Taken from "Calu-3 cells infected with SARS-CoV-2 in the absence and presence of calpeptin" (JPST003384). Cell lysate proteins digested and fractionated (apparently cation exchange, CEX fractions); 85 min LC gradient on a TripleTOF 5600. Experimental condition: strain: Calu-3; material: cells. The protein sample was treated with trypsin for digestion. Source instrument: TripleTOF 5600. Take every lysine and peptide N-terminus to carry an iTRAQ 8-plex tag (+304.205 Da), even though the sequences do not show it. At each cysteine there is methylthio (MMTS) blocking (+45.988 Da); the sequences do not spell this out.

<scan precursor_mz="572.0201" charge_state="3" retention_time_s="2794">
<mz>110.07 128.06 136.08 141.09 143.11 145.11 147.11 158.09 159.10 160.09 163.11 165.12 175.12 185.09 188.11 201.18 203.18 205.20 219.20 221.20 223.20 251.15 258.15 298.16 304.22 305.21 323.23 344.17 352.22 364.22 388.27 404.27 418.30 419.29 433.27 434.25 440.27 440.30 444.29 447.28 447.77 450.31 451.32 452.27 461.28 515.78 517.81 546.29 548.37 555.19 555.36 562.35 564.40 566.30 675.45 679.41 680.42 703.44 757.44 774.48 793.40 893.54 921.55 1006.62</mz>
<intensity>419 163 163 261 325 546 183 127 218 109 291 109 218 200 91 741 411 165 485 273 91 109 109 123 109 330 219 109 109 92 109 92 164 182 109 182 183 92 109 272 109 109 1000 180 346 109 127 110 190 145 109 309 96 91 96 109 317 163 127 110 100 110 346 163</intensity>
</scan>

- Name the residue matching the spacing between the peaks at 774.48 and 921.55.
  Difference 147.07, in line with phenylalanine (F) (residue mass 147.07).

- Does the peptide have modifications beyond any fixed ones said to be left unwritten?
  The answer is no.

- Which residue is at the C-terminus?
  K (lysine).

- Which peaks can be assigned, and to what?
  451.32 y1
680.42 y3
703.44 b3
352.22 b3²⁺
774.48 b4
921.55 b5
461.28 b5²⁺
562.35 y2-NH3
757.44 b4-NH3
452.27 b5-H2O²⁺
675.45 a3
893.54 a5
305.21 whole tag

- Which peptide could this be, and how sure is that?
  RLEAFLTQK (98%)

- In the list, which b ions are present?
  b3, b4 and b5.